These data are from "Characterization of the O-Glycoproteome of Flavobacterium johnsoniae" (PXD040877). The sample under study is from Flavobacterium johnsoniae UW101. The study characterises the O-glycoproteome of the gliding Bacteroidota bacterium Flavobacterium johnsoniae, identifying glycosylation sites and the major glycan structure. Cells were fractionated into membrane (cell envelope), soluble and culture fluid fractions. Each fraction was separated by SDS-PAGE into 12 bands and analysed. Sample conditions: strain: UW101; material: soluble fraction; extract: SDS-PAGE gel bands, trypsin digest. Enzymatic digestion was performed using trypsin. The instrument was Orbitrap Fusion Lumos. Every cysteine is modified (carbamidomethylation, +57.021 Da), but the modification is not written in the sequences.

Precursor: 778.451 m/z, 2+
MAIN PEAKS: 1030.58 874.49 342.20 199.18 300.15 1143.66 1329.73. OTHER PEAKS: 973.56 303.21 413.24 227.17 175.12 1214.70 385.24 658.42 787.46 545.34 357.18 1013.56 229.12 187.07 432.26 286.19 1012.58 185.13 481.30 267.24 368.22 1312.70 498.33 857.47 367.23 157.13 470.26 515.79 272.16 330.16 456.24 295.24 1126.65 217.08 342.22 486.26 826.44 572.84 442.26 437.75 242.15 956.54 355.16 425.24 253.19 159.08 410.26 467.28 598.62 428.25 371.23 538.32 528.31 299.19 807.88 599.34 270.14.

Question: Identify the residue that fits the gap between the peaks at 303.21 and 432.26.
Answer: The residue matching the gap of 129.05 is glutamate (E), residue mass 129.04.

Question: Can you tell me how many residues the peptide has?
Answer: 14 amino acid residues.

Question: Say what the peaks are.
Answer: 175.12 y1 +R, 303.21 y2 +K, 432.26 y3 +E, 545.34 y4 +L, 658.42 y5 +I, 787.46 y6 +E, 874.49 y7 +S, 437.75 y7²⁺, 973.56 y8 +V, 1030.58 y9 +G, 515.79 y9²⁺, 1143.66 y10 +L, 1214.70 y11 +A, 1329.73 y12 +D, 227.17 b2 +LL, 342.20 b3 +D, 413.24 b4 +A, 286.19 y2-NH3, 528.31 y4-NH3, 857.47 y7-NH3, 956.54 y8-NH3, 1012.58 y9-H2O, 1013.56 y9-NH3, 1126.65 y10-NH3, 599.34 y11-NH3²⁺, 1312.70 y12-NH3, 199.18 a2, 385.24 a4, 157.13 internal AL-CO, 159.08 internal DA-CO, 185.13 internal AL, 187.07 internal DA, 217.08 internal SE, 229.12 internal LD, 242.15 internal ALG, 300.15 internal LDA, 330.16 internal SEI, 357.18 internal DALG, 371.23 internal LEK

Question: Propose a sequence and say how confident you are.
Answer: LLDALGVSEILEKR
Confidence: very high